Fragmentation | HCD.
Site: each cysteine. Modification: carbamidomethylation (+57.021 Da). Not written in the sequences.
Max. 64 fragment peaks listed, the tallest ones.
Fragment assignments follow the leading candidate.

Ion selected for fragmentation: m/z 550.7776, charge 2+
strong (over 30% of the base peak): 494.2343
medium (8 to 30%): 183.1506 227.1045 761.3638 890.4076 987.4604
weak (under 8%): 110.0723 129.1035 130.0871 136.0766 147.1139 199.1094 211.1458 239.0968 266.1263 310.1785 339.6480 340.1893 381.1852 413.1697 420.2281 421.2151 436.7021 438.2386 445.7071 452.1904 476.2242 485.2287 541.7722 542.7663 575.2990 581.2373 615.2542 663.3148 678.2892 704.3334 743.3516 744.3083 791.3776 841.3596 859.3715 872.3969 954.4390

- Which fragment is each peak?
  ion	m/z
y1	147.1139
y2	310.1785
y3	438.2386
y4	575.2990
y6	761.3638
y6++	381.1852
y7	890.4076
y7++	445.7071
y8	987.4604
y8++	494.2343
b2	211.1458
b3	340.1893
b6	663.3148
b7	791.3776
b8	954.4390
y1-H2O	129.1035
y1-NH3	130.0871
y3-H2O	420.2281
y3-NH3	421.2151
y6-H2O	743.3516
y7-H2O	872.3969
y7-H2O++	436.7021
y8-H2O++	485.2287
a2	183.1506
precursor-H2O++	541.7722
int PE-CO	199.1094
int PE	227.1045
int HQ	266.1263
int PEGE	413.1697
int GEHQ	452.1904
int PEGEHQ	678.2892
H immonium	110.0723
Y immonium	136.0766

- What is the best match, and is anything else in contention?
  LPEGEHQYK, probability 0.99

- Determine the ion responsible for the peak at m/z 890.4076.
  That's y7 at m/z 890.4076, in other words the last 7 residues (EGEHQYK), charge 1+.

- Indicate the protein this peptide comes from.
  5'-AMP-activated protein kinase subunit beta-1 (PRKAB1, Q9Y478), residues 118 to 126 (not unique: other genes encoding it, 1).

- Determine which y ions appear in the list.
  y1, y2, y3, y4, y6, y7 and y8.